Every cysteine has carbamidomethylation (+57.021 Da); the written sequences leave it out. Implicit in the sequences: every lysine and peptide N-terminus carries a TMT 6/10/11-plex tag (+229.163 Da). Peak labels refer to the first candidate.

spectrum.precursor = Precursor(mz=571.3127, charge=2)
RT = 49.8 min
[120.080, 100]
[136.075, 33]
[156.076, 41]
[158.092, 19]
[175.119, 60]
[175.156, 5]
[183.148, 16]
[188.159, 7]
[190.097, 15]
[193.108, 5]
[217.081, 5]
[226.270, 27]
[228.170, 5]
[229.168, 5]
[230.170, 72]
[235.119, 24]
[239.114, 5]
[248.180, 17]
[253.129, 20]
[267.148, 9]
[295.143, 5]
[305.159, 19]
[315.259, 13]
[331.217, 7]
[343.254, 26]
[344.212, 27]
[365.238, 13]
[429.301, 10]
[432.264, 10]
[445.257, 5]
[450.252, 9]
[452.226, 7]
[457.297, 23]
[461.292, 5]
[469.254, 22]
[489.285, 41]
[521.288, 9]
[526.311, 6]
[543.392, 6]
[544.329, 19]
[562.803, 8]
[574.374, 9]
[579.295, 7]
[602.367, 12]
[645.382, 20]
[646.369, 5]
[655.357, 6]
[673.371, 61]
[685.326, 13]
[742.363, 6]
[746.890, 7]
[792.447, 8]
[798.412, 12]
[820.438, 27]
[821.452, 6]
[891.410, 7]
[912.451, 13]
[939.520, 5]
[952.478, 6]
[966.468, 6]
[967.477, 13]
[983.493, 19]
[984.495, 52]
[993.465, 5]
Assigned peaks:
m/z 175.119: y1 +R
m/z 469.254: y3 +FF
m/z 685.326: y5 +SE
m/z 798.412: y6 +L
m/z 344.212: b1 +N
m/z 457.297: b2 +L
m/z 544.329: b3 +S
m/z 673.371: b4 +E
m/z 820.438: b5 +F
m/z 158.092: y1-NH3
m/z 305.159: y2-NH3
m/z 452.226: y3-NH3
m/z 655.357: b4-H2O
m/z 429.301: a2
m/z 792.447: a5
m/z 562.803: precursor-NH3²⁺
m/z 120.080: F immonium
m/z 230.170: cleaved tag
Peptide matches:
1. NLSEFFR (99%)
Intensity explained: 47%
Backbone bonds with an ion: 6 of 6
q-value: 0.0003
From protein: Phosphatidylserine decarboxylase proenzyme, mitochondrial (PISD, Q9UG56)
Protein positions: 164-170
Organism: Homo sapiens
Neutral mass: 1140.611 Da
Stretches of unproven order: none

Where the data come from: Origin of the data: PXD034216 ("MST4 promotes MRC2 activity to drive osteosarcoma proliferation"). The specimen is from Homo sapiens. Sample details: strain: SaOS-2; material: osteosarcoma cells; tmt mix: MST4 overexpression and empty vector control, three replicates each. Enzymatic digestion was performed using trypsin. The fragmentation method was HCD, and the measurements were made on Orbitrap Fusion.